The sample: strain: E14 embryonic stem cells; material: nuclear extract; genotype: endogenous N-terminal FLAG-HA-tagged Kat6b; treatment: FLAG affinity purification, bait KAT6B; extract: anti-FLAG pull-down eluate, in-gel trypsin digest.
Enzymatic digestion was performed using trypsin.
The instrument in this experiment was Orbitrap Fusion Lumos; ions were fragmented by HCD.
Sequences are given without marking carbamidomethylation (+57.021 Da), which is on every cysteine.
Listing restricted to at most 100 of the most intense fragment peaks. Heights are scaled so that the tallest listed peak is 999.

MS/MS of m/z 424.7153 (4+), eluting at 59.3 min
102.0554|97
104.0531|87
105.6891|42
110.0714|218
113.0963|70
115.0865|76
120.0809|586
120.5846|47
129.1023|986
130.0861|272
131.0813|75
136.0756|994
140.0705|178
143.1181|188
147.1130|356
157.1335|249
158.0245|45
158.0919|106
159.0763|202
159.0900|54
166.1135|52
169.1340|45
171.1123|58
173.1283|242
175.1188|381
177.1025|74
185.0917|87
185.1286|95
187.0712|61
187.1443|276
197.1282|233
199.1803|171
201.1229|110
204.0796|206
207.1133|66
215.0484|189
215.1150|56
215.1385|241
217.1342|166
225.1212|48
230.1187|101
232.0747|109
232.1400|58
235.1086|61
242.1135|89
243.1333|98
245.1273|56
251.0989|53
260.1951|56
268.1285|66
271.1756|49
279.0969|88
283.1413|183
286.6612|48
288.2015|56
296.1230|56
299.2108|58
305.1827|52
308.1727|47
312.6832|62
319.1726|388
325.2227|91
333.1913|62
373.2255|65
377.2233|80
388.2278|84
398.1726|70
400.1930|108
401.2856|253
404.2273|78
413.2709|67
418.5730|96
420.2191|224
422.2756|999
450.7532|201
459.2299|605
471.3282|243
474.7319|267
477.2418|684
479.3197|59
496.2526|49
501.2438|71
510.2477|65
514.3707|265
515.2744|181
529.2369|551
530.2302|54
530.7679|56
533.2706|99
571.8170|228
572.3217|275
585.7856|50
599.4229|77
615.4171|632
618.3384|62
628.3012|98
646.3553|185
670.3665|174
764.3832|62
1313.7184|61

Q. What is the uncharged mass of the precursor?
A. Mass (neutral) 1694.832 Da, computed as (m/z − 1.00728) × 4.

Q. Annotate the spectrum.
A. 175.12 -> y1 +R; 232.14 -> y2 +G; 319.17 -> y3 +S; 420.22 -> y4 +T; 477.24 -> y5 +G; 670.37 -> b6; 474.73 -> b8^2 +YD; 510.25 -> b9^2 +A; 158.09 -> y1-NH3; 215.12 -> y2-NH3; 459.23 -> y5-H2O; 230.12 -> y5-H2O^2; 286.66 -> y6-H2O^2; 501.24 -> b9-H2O^2; 308.17 -> internal HGI; 398.17 -> internal SFY; 110.07 -> imm H; 120.08 -> imm F; 136.08 -> imm Y

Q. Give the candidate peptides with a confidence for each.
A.
#1 KHGISFYDASLGTSGR | very strong

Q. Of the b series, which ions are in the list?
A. b6, b8 and b9.